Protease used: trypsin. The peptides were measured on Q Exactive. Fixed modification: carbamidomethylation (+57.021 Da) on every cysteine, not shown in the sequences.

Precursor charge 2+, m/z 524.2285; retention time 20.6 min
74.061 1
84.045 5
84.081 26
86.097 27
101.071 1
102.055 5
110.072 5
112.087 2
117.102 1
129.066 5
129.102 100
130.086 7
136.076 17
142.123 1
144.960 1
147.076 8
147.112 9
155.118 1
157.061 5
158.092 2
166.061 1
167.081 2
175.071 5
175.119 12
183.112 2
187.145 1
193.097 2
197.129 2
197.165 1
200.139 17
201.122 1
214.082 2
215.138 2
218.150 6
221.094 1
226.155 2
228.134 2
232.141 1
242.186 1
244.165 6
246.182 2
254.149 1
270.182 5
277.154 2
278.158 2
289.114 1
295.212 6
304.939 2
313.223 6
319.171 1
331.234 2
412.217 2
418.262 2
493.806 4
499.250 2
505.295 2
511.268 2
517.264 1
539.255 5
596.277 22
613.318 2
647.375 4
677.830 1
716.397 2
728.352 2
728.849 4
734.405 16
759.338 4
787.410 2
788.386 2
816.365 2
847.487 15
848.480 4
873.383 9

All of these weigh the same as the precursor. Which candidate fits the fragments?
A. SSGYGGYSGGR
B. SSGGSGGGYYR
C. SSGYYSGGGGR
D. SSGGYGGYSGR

Choose D, SSGGYGGYSGR.

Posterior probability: 99%
Fragment annotation:
112.09 imm R-NH3
136.08 imm Y
147.08 a2+
157.06 b2-H2O+
158.09 y1-NH3+
175.07 b2+
175.12 y1+
214.08 b3-H2O+
232.14 y2+
289.11 b4+
319.17 y3+
539.26 y5+
596.28 y6+
759.34 y7+
816.37 y8+
873.38 y9+